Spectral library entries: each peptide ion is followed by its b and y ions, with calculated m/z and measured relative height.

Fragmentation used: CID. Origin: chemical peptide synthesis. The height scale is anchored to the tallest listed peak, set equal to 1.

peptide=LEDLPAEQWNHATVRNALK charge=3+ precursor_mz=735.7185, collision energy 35
243.134   0.040 [b2]
358.161   0.160 [b3]
471.245   0.050 [b4]
655.360   0.040 [y11(2+)]
719.389   0.030 [y12(2+)]
819.429   0.030 [y14(2+)]
867.955   1.000 [y15(2+)]
924.497   0.080 [y16(2+)]
973.479   0.020 [b17(2+)]
982.011   0.470 [y17(2+)]
1030.021   0.020 [b18(2+)]
1046.532   0.040 [y18(2+)]

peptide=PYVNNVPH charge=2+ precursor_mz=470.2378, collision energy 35
156.077   0.160 [y1]
233.624   0.690 [y4(2+)]
253.130   0.800 [y2]
261.123   0.550 [b2]
340.180   0.020 [y6(2+)]
352.198   0.100 [y3]
360.192   0.210 [b3]
421.711   0.050 [y7(2+)]
474.235   0.020 [b4]
580.284   0.400 [y5]
588.278   0.090 [b5]
679.352   1.000 [y6]
687.346   0.340 [b6]
784.399   0.090 [b7]
842.416   0.190 [y7]

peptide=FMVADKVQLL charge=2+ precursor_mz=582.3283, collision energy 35
245.186   0.160 [y2]
279.116   0.440 [b2]
373.245   0.060 [y3]
378.185   0.260 [b3]
393.740   0.010 [y7(2+)]
396.210   0.020 [b7(2+)]
443.274   0.100 [y8(2+)]
449.222   0.090 [b4]
460.239   0.100 [b8(2+)]
472.313   0.070 [y4]
508.794   0.240 [y9(2+)]
516.781   0.850 [b9(2+)]
564.249   0.640 [b5]
600.408   0.090 [y5]
692.344   0.050 [b6]
715.435   0.270 [y6]
786.472   0.630 [y7]
791.412   0.160 [b7]
885.540   1.000 [y8]
919.471   0.480 [b8]
1016.581   0.020 [y9]
1032.555   0.100 [b9]

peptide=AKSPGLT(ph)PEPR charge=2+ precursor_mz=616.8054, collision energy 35
175.119   0.040 [y1]
200.139   0.230 [b2]
221.126   0.020 [b5(2+)]
272.172   0.930 [y2]
287.171   0.180 [b3]
368.175   0.010 [b7(2+)]
384.224   0.020 [b4]
396.686   0.020 [y6(2+)]
401.214   0.040 [y3]
425.197   0.040 [y7(2+)]
441.246   0.010 [b5]
473.723   0.310 [y8(2+)]
481.223   0.020 [b9(2+)]
498.267   1.000 [y4]
517.239   0.380 [y9(2+)]
529.750   0.040 [b10(2+)]
554.330   0.150 [b6]
581.287   0.280 [y10(2+)]
679.281   0.150 [y5]
735.344   0.160 [b7]
792.365   0.030 [y6]
832.396   0.020 [b8]
849.387   0.200 [y7]
946.439   0.710 [y8]
961.439   0.680 [b9]
1033.471   0.260 [y9]
1058.492   0.020 [b10]

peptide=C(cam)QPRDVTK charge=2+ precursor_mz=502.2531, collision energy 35
147.113   0.078 [y1]
231.632   0.022 [y4(2+)]
248.160   0.156 [y2]
271.629   0.133 [b4(2+)]
289.096   0.411 [b2]
309.682   0.022 [y5(2+)]
329.142   0.056 [b5(2+)]
347.229   0.622 [y3]
358.208   0.056 [y6(2+)]
378.677   0.033 [b6(2+)]
386.149   0.033 [b3]
422.238   0.311 [y7(2+)]
462.256   0.178 [y4]
542.250   0.111 [b4]
618.357   0.178 [y5]
657.277   0.767 [b5]
715.410   1.000 [y6]
756.346   0.322 [b6]
857.393   0.378 [b7]